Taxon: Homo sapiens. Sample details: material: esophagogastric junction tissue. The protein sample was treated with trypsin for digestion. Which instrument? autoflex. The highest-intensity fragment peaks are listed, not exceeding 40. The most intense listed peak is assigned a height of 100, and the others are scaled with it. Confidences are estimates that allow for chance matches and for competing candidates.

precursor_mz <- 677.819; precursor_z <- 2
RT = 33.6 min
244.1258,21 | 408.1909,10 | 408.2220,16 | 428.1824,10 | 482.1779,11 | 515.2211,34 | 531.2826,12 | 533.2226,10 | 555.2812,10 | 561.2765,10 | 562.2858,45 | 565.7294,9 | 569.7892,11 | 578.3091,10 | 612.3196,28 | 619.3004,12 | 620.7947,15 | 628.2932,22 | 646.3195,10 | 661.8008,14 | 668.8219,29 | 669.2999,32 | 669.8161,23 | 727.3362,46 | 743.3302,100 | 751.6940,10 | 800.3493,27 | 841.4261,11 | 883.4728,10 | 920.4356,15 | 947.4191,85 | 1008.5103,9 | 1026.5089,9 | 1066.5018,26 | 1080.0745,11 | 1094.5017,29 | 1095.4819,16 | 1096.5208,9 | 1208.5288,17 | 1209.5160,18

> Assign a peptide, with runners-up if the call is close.
- NRDELN(deam)GFFNK, probability 99%

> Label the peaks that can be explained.
408.22 y3 | 612.32 y5 | 727.34 y6 | 620.79 y10++ | 515.22 b4 | 628.29 b5 | 743.33 b6 | 800.35 b7 | 947.42 b8 | 1094.50 b9 | 1208.53 b10 | 244.13 y2-NH3 | 668.82 precursor-H2O++ | 669.30 precursor-NH3++